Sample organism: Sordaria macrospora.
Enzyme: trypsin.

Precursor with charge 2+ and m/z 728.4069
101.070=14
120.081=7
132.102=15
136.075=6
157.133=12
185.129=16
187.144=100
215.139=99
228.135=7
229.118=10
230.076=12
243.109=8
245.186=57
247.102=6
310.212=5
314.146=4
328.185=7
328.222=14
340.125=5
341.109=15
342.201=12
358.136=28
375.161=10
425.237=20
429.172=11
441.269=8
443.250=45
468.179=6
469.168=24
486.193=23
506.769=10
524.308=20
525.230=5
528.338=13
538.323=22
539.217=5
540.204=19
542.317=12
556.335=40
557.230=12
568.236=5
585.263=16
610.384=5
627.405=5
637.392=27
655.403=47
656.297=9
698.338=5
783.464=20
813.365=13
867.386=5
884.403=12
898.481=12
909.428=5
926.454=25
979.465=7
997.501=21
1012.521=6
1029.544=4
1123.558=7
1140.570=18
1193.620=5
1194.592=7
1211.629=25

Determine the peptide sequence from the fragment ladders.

Precursor (2+) at m/z 728.4069: neutral mass 1454.799 Da.

b ions in order from the N-terminus, measured from a proton (1.007):
b2 215.139: +214.132 = a mass that would fit L/I + T
b3 328.222: +113.083 = L/I
b4 443.250: +115.028 = D
b5 556.335: +113.085 = L/I
b6 655.403: +99.068 = V
b7 783.464: +128.061 = Q
b8 898.481: +115.017 = D
b9 1012.521: +114.040 = N
b11 1211.629: +199.108 = a mass that would fit A + Q
What is left from the last b ion to MH+ less water: 226.17 = perhaps L/I + L/I

The steps fix (214.132 Da)LDLVQDN(199.108 Da)(226.17 Da), where a mass stands for residues that they leave open. I and L are not distinguished.

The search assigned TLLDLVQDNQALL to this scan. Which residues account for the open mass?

214.132 Da is TL, whose residues add up to 214.132.
199.108 Da is QA, whose residues add up to 199.096.
226.17 Da is LL, whose residues add up to 226.168.
The peptide's calculated mass is 1454.798 Da.

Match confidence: very strong
What each peak is:
101.070 imm(Q)
132.102 y1+
157.133 int(AL-CO)
185.129 int(AL)
187.144 a2+
215.139 b2+
228.135 int(VQ)
229.118 int(LD)
230.076 int(DN)
243.109 int(NQ)
245.186 y2+
310.212 b3-H2O+
314.146 int(NQA)
328.185 int(DLV)
328.222 b3+
342.201 int(LLD)
358.136 int(QDN)
425.237 b4-H2O+
429.172 int(DNQA)
441.269 int(LDLV)
443.250 b4+
486.193 int(QDNQ)
528.338 a5+
538.323 b5-H2O+
556.335 b5+
627.405 a6+
637.392 b6-H2O+
655.403 b6+
783.464 b7+
898.481 b8+
1012.521 b9+
1123.558 b10-NH3+
1193.620 b11-H2O+
1194.592 b11-NH3+
1211.629 b11+